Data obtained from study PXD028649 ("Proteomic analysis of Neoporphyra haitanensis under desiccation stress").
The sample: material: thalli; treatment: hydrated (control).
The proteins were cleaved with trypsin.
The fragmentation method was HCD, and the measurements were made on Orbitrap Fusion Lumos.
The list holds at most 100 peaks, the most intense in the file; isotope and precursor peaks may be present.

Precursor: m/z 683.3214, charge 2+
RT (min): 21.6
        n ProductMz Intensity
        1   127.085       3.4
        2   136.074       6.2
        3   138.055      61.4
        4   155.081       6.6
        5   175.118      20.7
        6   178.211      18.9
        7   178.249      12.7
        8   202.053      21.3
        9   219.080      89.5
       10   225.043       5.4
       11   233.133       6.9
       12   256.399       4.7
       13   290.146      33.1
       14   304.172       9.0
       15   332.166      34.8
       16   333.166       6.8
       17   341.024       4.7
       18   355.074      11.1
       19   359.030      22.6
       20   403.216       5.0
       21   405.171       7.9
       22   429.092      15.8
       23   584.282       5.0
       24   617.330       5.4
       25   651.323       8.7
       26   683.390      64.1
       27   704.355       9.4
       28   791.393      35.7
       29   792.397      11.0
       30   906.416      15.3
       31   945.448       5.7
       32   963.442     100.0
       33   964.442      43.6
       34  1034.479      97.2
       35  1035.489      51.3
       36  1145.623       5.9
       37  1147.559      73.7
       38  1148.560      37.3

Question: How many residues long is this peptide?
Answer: Length: 13 residues.

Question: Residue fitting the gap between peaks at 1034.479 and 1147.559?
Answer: That is a gap of 113.080, so it matches leucine or isoleucine (L/I) (residue mass 113.084).

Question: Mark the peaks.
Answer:
175.118	y1 +R
290.146	y2 +D
405.171	y3 +D
617.330	y5 +VL
704.355	y6 +S
791.393	y7 +S
906.416	y8 +D
963.442	y9 +G
1034.479	y10 +A
1147.559	y11 +I
219.080	b2 +AM(ox)
332.166	b3 +I
155.081	b2-CH4SO
304.172	a3
651.323	precursor-CH4SO(2+)
792.397	y7 isotope
964.442	y9 isotope
1035.489	y10 isotope
1148.560	y11 isotope

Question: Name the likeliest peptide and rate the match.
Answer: AM(ox)IAGDSSVLDDR
Estimated probability: 0.99

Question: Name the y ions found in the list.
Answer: y1, y2, y3, y5, y6, y7, y8, y9, y10 and y11.